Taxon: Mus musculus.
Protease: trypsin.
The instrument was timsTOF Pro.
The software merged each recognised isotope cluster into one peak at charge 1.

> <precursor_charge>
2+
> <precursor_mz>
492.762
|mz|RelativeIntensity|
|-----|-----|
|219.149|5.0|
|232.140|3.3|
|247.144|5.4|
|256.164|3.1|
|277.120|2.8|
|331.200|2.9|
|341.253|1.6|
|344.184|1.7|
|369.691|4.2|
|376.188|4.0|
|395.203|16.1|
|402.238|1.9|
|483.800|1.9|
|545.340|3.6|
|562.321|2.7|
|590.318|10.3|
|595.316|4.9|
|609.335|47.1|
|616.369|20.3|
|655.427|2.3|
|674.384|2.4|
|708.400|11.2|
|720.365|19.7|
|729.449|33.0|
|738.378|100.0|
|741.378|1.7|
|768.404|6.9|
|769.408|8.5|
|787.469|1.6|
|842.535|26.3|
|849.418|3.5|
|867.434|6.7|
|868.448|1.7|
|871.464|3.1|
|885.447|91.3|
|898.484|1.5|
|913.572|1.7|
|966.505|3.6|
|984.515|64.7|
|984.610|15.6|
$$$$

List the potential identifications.
VFEK[hydroxyisobutyryl]YGR
Conf.: strong

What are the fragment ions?
219.149 a2, 232.140 y2, 247.144 b2, 277.120 internal FE, 344.184 internal EK[hydroxyisobutyryl], 369.691 y5^2+, 376.188 b3, 395.203 y3, 562.321 a4, 590.318 b4, 609.335 y4, 720.365 y5-H2O, 738.378 y5, 867.434 y6-H2O, 885.447 y6, 984.515 parent

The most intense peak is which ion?
The m/z 738.378 peak is y5, meaning the last 5 residues (EKYGR), charge 1+.

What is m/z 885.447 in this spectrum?
m/z 885.447 is assigned as y6, that is, the last 6 residues (FEKYGR), charge 1+.